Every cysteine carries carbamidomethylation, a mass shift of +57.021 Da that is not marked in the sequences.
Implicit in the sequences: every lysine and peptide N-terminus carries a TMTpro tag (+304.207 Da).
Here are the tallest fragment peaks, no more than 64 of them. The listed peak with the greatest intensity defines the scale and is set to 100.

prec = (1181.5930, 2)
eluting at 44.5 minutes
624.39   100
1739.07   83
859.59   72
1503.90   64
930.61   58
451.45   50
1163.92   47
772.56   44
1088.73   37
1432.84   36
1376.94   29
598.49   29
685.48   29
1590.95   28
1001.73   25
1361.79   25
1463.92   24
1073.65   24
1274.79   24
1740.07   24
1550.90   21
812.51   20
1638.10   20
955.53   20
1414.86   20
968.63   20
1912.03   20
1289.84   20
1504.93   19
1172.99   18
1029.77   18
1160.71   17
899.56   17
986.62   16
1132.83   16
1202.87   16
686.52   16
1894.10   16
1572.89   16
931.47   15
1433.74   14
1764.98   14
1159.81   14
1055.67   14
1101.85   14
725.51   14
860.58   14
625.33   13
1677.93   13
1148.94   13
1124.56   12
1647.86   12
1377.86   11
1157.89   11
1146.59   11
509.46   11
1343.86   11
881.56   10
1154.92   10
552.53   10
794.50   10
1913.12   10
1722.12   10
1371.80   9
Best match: GFDTSSSSSNSAASSSFK, confident
PTMs: only the fixed ones
Formula: C87[13C]14H158N22[15N]4O38
Mass error: +5.6 ppm
Bonds covered: 16 of 17
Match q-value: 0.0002
Protein's organism: Homo sapiens
Neutral mass: 2361.171 Da
Residues whose order the peaks leave open: G1-F2
Marked peaks:
624.39   100 [b3]
1739.07   83 [y15]
859.59   72 [y5]
1503.90   64 [b13]
930.61   58 [y6]
451.45   50 [y1]
1163.92   47 [unknown]
772.56   44 [y4]
1088.73   37 [y8]
1432.84   36 [b12]
1376.94   29 [y11]
598.49   29 [y2]
685.48   29 [y3]
1590.95   28 [b14]
1001.73   25 [y7]
1361.79   25 [b11]
1463.92   24 [y12]
1073.65   24 [b8]
1274.79   24 [b10]
1740.07   24 [y15 13C]
1550.90   21 [y13]
812.51   20 [b5]
1638.10   20 [y14]
955.53   20 [unknown]
1414.86   20 [b12-H2O]
968.63   20 [b7-H2O]
1912.03   20 [b17]
1289.84   20 [y10]
1504.93   19 [b13 13C]
1172.99   18 [precursor-H2O^2+]
1029.77   18 [unknown]
1160.71   17 [b9]
899.56   17 [b6]
986.62   16 [b7]
1132.83   16 [unknown]
1202.87   16 [y9]
686.52   16 [y3 13C]
1894.10   16 [b17-H2O]
1572.89   16 [b14-H2O]
931.47   15 [y6 13C]
1433.74   14 [b12 13C]
1764.98   14 [b16]
1159.81   14 [unknown]
1055.67   14 [b8-H2O]
1101.85   14 [unknown]
725.51   14 [b4]
860.58   14 [y5 13C]
625.33   13 [b3 13C]
1677.93   13 [b15]
1148.94   13 [unknown]
1124.56   12 [unknown]
1647.86   12 [unknown]
1377.86   11 [y11 13C]
1157.89   11 [unknown]
1146.59   11 [unknown]
509.46   11 [b2]
1343.86   11 [b11-H2O]
881.56   10 [b6-H2O]
1154.92   10 [unknown]
552.53   10 [unknown]
794.50   10 [b5-H2O]
1913.12   10 [b17 13C]
1722.12   10 [unknown]
1371.80   9 [unknown]

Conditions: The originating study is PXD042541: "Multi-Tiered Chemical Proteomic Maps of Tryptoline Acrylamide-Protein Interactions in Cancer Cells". The sample was taken from Homo sapiens. Sample conditions: strain: Ramos; material: cells. Proteins were subjected to digestion with trypsin. Precursor fragmentation: CID. Expect fragment mass errors of up to 0.5 m/z.